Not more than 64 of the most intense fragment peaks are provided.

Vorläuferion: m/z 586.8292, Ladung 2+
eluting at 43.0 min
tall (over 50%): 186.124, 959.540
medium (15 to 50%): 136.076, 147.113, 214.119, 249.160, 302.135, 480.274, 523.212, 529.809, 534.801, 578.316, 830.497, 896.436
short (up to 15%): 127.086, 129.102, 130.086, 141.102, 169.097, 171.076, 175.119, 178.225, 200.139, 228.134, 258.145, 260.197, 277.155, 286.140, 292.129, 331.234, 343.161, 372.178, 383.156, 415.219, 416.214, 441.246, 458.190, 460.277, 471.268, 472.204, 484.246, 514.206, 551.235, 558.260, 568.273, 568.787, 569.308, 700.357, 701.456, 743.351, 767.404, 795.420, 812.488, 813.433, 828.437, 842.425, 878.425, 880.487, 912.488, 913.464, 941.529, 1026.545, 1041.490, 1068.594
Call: NVQ(+0.98)ELKEAIK 99%
PTMs: deamidation on Q3; Calculated monoisotopic mass: 1171.6449 Da; Intensity explained: 63%; Cleavages seen: 8 of 9; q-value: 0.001; Protein's organism: Homo sapiens; Neutral mass: 1171.644 Da; Residues whose order the peaks leave open: L5-K6
Peaks accounted for: 147.113 is y(1); 260.197 is y(2); 331.234 is y(3); 460.277 is y(4); 701.456 is y(6); 830.497 is y(7); 959.540 is y(8); 480.274 is y(8)++; 529.809 is y(9)++; 214.119 is b(2); 343.161 is b(3); 472.204 is b(4); 842.425 is b(7); 913.464 is b(8); 1026.545 is b(9); 129.102 is y(1)-H2O; 130.086 is y(1)-NH3; 812.488 is y(7)-H2O; 941.529 is y(8)-H2O; 471.268 is y(8)-H2O++; 896.436 is b(8)-NH3; 186.124 is a(2); 578.316 is precursor-NH3++; 258.145 is int KE; 372.178 is int Q(+0.98)EL

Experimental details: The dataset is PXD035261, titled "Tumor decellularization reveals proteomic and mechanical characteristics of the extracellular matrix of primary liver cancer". Sample origin: Homo sapiens. Proteins were digested with trypsin. Fragment spectra were generated by HCD and measured on Orbitrap Fusion Lumos.